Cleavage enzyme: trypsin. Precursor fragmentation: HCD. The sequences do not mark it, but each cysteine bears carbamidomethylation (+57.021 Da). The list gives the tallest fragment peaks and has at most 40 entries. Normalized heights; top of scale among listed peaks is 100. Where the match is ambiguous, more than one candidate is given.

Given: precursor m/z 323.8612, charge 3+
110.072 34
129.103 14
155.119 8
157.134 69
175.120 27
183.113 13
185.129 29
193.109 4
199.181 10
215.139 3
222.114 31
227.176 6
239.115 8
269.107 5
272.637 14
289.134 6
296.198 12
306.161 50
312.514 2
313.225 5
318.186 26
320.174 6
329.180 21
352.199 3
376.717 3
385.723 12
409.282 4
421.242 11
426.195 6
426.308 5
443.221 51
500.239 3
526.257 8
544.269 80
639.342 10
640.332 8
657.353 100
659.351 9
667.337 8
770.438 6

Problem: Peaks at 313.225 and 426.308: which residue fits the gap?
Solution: Between the peaks lies a gap of 113.083, matching leucine or isoleucine (L/I), for which the residue mass is 113.084.

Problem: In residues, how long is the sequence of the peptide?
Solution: Length: 8 residues.

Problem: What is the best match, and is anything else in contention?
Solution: KAILTHMR
ID confidence: confident, 99%

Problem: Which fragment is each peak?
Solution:
ion	m/z
Imm-H	110.072
int AI-CO	157.134
y1+	175.120
b2-NH3+	183.113
int AI	185.129
int IL-CO	199.181
int LT	215.139
y3++	222.114
int IL	227.176
int TH	239.115
int HM	269.107
y4++	272.637
y2-NH3+	289.134
b3-NH3+	296.198
y2+	306.161
b3+	313.225
p-NH3+++	318.186
y5-H2O++	320.174
y5++	329.180
int LTH	352.199
y6-H2O++	376.717
y6++	385.723
b4-NH3+	409.282
y7++	421.242
y3-NH3+	426.195
b4+	426.308
y3+	443.221
y4-H2O+	526.257
y4+	544.269
y5-H2O+	639.342
y5-NH3+	640.332
y5+	657.353
y6+	770.438

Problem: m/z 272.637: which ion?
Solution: The ion y4++ accounts for m/z 272.637: the last 4 residues (THMR), charge 2+.

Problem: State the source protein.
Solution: Protein Wnt-4 (WNT4, P56705), residues 196 to 203.